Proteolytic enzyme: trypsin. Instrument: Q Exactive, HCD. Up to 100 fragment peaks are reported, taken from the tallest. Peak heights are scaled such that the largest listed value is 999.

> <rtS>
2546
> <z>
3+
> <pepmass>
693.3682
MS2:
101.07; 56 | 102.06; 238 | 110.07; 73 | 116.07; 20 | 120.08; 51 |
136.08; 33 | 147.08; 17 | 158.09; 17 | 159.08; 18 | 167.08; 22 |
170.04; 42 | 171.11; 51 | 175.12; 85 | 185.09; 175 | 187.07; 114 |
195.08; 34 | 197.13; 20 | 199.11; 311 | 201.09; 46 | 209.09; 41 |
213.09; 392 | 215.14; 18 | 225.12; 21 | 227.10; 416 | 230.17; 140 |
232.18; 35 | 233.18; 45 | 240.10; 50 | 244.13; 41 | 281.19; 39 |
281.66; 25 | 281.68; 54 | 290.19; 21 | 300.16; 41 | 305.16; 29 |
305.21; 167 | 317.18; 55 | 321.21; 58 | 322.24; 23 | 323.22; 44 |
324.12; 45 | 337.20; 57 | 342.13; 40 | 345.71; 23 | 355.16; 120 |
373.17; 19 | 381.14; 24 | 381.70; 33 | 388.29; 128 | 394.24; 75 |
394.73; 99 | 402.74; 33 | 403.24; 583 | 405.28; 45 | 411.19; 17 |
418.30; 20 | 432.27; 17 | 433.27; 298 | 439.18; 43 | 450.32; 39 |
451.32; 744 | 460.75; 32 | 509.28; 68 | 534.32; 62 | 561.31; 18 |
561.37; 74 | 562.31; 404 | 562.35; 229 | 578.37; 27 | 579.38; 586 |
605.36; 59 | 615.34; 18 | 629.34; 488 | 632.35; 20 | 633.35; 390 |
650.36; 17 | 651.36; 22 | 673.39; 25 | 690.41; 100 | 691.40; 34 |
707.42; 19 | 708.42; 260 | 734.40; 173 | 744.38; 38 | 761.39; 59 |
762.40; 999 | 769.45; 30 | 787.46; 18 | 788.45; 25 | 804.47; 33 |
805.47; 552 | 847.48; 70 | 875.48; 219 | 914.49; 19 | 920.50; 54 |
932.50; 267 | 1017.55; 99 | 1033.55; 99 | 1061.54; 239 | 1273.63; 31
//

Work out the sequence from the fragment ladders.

The precursor at m/z 693.3682 with charge 3+ has a neutral mass of 2077.083 Da.

Take water plus a proton (19.018) as the start and read the y series from the C-terminus:
y1 451.32: +432.30 = K(+304.21)
y2 579.38: +128.06 = Q
y3 708.42: +129.04 = E
y4 805.47: +97.05 = P
y5 920.50: +115.03 = D
y6 1017.55: +97.05 = P
Last y ion to whole peptide (MH+): 1060.54 = a stretch of undetermined residues

b series from the N-terminal end, starting value H+ (1.007):
b1 433.27: +432.26 = Q with the terminal +304.21
b2 562.31: +129.04 = E
b3 633.35: +71.04 = A
b4 762.40: +129.05 = E
b5 875.48: +113.08 = L/I
b6 932.50: +57.02 = G
b7 1061.54: +129.04 = E
b9 1273.63: +212.09 = a gap that fits D + P (order open)

matched_peptide = [TMTpro]-QEAELGEPDPEQK[TMTpro]; calculated_mass = 2077.082 Da. The steps do not tell L from I, so the letters chosen there are not shown by the ladders.

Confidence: 99%
Peak annotations: 762.40 -> b4+, 451.32 -> y1+, 579.38 -> y2+, 403.24 -> y4++, 805.47 -> y4+, 227.10 -> internal EP, 562.31 -> b2+, 213.09 -> internal PD, 633.35 -> b3+, 199.11 -> internal EP-CO, 433.27 -> b1+, 932.50 -> b6+, 708.42 -> y3+, 1061.54 -> b7+, 102.06 -> Imm-E, 562.35 -> y2-NH3+, 875.48 -> b5+, 185.09 -> internal PD-CO, 734.40 -> a4+, 305.21 -> cleaved tag, 355.16 -> internal PEQ, 187.07 -> internal GE, 690.41 -> y3-H2O+, 1017.55 -> y6+, 394.73 -> y4-NH3++, 1033.55 -> a7+, 394.24 -> y4-H2O++, 561.37 -> y2-H2O+, 847.48 -> a5+, 509.28 -> y6++, 534.32 -> a2+, 605.36 -> a3+, 101.07 -> Imm-Q, 920.50 -> y5+, 281.68 -> y2-NH3++, 171.11 -> internal LG, 201.09 -> internal EA, 324.12 -> internal EPD-H2O, 405.28 -> a1+, 439.18 -> internal EPDP, 209.09 -> internal EP-H2O, 300.16 -> internal ELG, 342.13 -> internal EPD, 744.38 -> b4-H2O+, 691.40 -> y3-NH3+, 460.75 -> y5++, 1273.63 -> b9+, 788.45 -> y4-NH3+, 345.71 -> y3-H2O++, 290.19 -> y2++, 914.49 -> b6-H2O+, 615.34 -> b3-H2O+, 159.08 -> internal GE-CO, 787.46 -> y4-H2O+